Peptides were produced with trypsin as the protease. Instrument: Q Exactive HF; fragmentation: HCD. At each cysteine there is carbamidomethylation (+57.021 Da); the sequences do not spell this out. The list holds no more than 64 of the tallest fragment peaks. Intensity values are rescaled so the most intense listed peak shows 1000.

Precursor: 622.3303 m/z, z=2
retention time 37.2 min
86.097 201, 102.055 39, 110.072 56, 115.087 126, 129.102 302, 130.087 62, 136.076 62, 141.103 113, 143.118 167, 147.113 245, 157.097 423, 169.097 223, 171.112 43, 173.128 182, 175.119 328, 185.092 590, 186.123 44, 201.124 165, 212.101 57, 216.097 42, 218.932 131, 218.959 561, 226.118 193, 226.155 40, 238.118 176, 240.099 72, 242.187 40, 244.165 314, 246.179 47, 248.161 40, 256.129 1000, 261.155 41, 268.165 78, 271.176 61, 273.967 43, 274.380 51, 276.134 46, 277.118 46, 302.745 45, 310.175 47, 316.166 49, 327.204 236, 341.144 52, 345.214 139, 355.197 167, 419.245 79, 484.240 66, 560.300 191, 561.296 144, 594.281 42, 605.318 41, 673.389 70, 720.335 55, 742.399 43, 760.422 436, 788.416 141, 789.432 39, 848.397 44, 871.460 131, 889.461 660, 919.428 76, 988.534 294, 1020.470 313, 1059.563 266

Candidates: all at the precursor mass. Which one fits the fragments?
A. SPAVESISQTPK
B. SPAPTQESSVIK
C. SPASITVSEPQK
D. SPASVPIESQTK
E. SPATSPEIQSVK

Option A.

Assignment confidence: 0.99
Labelled peaks: 147.113 [y1 +K], 244.165 [y2 +P], 345.214 [y3 +T], 560.300 [y5 +SQ], 673.389 [y6 +I], 760.422 [y7 +S], 889.461 [y8 +E], 988.534 [y9 +V], 1059.563 [y10 +A], 185.092 [b2 +SP], 256.129 [b3 +A], 355.197 [b4 +V], 484.240 [b5 +E], 129.102 [y1-H2O], 130.087 [y1-NH3], 226.155 [y2-H2O], 327.204 [y3-H2O], 871.460 [y8-H2O], 238.118 [b3-H2O], 157.097 [a2], 141.103 [internal PA-CO], 143.118 [internal AV-CO], 169.097 [internal PA], 171.112 [internal AV], 173.128 [internal SI-CO], 201.124 [internal SI], 216.097 [internal SQ], 268.165 [internal PAV], 86.097 [immonium L/I], 102.055 [immonium E]